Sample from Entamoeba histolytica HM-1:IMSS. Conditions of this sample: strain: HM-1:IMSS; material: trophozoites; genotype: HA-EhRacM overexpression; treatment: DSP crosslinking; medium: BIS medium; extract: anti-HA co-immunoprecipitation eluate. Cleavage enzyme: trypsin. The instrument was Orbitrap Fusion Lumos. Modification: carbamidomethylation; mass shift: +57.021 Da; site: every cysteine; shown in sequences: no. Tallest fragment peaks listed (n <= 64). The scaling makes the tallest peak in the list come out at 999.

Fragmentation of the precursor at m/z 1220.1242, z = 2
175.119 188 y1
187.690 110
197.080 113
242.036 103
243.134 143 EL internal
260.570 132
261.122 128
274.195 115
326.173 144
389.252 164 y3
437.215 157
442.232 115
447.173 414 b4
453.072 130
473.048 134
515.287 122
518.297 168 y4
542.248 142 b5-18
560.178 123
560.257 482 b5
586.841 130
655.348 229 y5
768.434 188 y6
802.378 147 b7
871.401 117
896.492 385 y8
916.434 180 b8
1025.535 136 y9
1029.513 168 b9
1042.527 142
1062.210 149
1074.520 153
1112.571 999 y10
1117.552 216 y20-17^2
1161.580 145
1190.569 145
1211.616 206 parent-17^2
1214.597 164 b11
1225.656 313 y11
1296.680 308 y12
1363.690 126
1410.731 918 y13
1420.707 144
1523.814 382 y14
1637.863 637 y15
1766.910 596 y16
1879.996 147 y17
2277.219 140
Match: TSEELLENINAISEGALHETLR (0.99)
Formula: C103H171N29O39 | Precursor error: +2.0 ppm | Cleavages seen: 16 of 21 | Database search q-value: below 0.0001 | Neutral mass: 2438.234 Da | Order not fixed by the main ion series: T1-E4, G15-A16, T20-L21